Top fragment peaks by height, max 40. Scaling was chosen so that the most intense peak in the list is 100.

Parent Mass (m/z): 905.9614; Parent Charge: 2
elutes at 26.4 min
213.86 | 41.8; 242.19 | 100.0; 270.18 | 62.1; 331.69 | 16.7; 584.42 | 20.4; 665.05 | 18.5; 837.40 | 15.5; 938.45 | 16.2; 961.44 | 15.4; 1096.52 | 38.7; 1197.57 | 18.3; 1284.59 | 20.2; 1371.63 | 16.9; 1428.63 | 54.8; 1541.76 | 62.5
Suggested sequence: K(+42.01)VLGSSTSATNSTSVSSR (90%)
Formula: C72H127N23O31
Mass error: +0.8 ppm
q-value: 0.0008
Stretches of unproven order: K1-V2, S8-A9, N11-R18
Identified fragments: 242.19 [a2] | 270.18 [b2] | 837.40 [y8] | 938.45 [y9] | 1096.52 [y11] | 1197.57 [y12] | 1284.59 [y13] | 1371.63 [y14] | 1428.63 [y15] | 1541.76 [y16]

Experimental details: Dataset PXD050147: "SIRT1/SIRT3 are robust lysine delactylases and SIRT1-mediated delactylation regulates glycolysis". The sample was sourced from Homo sapiens. Enzyme: trypsin. Tandem mass spectra were obtained on Q Exactive HF by means of HCD fragmentation.